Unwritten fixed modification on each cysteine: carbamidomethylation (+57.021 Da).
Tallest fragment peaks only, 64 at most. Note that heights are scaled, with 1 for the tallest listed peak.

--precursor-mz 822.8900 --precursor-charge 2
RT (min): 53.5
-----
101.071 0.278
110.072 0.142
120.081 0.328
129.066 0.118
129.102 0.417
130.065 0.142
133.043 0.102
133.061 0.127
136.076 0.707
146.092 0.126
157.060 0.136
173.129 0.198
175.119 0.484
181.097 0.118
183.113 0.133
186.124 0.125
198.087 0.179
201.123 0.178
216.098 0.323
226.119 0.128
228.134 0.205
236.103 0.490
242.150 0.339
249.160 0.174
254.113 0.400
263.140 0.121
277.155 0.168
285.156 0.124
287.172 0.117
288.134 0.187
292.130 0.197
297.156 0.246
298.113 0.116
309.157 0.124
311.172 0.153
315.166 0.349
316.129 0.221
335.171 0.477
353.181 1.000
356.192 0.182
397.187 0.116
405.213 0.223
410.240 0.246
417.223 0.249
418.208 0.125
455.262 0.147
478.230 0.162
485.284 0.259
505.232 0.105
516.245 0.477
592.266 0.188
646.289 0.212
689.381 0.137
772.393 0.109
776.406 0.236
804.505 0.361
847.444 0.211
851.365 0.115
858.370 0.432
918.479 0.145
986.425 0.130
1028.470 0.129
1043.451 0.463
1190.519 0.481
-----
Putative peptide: AGLNVFGGAPDNDQGGR
Estimated probability: 99%
Next best: none close
Chemical formula: C68H105N23O25
Calculated monoisotopic mass: 1643.7652 Da
Precursor mass error: +0.2 ppm
Bonds covered: 10 of 16
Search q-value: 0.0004
Measured neutral mass: 1643.765 Da
Explained peaks: 175.119 = y_1 | 1190.519 = y_12 | 1043.451 = y_11 | 858.370 = y_8 | 242.150 = b_3 | 120.081 = imm. F | 101.071 = a_2 | 417.223 = y_4 | 646.289 = y_6 | 356.192 = b_4 | 455.262 = b_5 | 986.425 = y_10 | 226.119 = internal-GAP | 418.208 = internal-NVFG | 285.156 = internal-GLN | 129.066 = b_2

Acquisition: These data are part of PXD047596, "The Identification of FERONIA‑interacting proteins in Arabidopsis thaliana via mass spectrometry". Source species: Arabidopsis thaliana. Immunoprecipitated proteins on beads denatured in GdmCl, filter-aided trypsin digestion, C18 StageTip desalting; nanoLC C18 90 min gradient, Orbitrap data-dependent top-20 HCD MS/MS. The proteins were cleaved with trypsin. The instrument in this experiment was Q Exactive HF-X; ions were fragmented by HCD.